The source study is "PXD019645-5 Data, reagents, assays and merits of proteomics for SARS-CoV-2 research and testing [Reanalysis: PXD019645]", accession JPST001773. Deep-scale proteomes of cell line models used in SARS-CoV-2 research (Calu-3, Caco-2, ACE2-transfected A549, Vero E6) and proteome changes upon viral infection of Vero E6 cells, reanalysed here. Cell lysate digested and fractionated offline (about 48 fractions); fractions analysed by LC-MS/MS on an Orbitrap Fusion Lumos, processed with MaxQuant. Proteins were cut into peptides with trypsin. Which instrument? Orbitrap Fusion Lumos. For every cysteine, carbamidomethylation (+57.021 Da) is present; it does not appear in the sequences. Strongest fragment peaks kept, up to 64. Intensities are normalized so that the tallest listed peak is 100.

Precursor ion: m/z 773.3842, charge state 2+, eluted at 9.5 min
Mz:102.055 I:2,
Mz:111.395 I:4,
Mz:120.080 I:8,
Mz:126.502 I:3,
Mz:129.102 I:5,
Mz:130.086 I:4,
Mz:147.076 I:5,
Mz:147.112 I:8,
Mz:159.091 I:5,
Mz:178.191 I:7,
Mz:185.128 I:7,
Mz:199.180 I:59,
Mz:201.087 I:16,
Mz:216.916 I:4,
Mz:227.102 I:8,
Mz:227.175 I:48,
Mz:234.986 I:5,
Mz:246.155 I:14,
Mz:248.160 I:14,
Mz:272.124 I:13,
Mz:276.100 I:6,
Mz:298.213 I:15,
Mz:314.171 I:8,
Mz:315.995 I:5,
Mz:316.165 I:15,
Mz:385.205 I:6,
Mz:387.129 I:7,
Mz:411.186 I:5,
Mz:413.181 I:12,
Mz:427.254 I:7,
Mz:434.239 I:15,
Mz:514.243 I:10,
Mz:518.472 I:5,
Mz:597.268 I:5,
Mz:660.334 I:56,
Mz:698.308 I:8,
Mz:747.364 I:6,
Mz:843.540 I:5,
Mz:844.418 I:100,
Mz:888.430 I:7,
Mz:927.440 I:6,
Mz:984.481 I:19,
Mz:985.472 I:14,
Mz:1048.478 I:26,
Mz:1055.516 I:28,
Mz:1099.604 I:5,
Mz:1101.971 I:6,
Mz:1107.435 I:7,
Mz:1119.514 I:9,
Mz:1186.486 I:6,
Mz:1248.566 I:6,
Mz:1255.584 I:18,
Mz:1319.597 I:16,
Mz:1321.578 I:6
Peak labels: 102.055 immonium E; 129.102 y1-H2O; 130.086 y1-NH3; 147.112 y1; 159.091 immonium W; 185.128 int(LA); 199.180 a2; 201.087 int(AE); 227.102 int(PE); 227.175 b2; 248.160 y2; 272.124 int(AEA); 276.100 int(AGM(+15.99)); 298.213 b3; 314.171 int(LAE); 385.205 int(LAEA); 411.186 int(PSPE); 413.181 int(PEW); 427.254 b4; 434.239 y3; 597.268 int(PSPEW); 660.334 y5; 747.364 y6; 844.418 y7; 984.481 y9-CH4SO; 1048.478 y9; 1055.516 y10-CH4SO; 1119.514 y10; 1248.566 y11; 1319.597 y12
Peptide matches:
1) LLAEAGM(+15.99)PSPEWTK - near certain, 99%
Mods: oxidation on M7 | Monoisotopic mass: 1544.7545 Da | Error: -0.4 ppm | Bonds covered: 10 of 13 | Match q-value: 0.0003 | Neutral mass: 1544.754 Da | Stretches of unproven order: G6-M7, P10-E11